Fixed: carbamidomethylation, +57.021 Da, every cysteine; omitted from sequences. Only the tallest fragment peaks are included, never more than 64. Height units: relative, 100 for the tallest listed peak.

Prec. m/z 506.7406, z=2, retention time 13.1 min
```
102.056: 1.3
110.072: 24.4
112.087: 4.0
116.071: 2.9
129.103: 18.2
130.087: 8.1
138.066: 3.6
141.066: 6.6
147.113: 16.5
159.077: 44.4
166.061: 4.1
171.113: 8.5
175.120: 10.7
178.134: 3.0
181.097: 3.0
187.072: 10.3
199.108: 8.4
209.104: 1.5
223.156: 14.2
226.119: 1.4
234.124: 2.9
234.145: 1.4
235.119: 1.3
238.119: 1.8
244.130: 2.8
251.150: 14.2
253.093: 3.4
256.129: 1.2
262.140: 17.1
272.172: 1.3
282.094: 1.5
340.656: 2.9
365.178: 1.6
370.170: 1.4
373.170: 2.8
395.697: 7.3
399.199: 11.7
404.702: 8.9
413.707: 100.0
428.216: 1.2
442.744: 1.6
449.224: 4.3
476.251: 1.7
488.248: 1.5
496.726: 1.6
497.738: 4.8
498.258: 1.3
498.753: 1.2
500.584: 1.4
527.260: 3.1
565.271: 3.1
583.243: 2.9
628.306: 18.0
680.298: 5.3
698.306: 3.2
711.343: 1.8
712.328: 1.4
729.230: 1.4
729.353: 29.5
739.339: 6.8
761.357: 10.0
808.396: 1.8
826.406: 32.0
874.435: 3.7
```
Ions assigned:
* 147.113 = y1
* 262.140 = y2
* 399.199 = y3
* 527.260 = y4
* 628.306 = y5
* 729.353 = y6
* 365.178 = y6^2+
* 826.406 = y7
* 413.707 = y7^2+
* 449.224 = y8^2+
* 187.072 = b2
* 129.103 = y1-H2O
* 130.087 = y1-NH3
* 244.130 = y2-H2O
* 711.343 = y6-H2O
* 712.328 = y6-NH3
* 808.396 = y7-H2O
* 404.702 = y7-H2O^2+
* 159.077 = a2
* 256.129 = a3
* 497.738 = parent-H2O^2+
* 171.113 = int. PT-CO
* 181.097 = int. PT-H2O
* 199.108 = int. PT
* 253.093 = int. HD
* 428.216 = int. PTTQ
* 565.271 = int. PTTQH
* 680.298 = int. PTTQHD
* 110.072 = immonium H
First choice: DAPTTQHDK
Posterior probability: 99%
Backbone bonds with an ion: 8 of 8
From protein: Wings apart-like protein homolog (WAPL, Q7Z5K2)
Location: 1060-1068
Precursor neutral mass: 1011.467 Da
Order not fixed by the main ion series: none

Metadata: The sample was prepared from Homo sapiens. The sample: material: cell line; strain: IGROV1CP. The sample was digested using trypsin. Peptides were fragmented with HCD.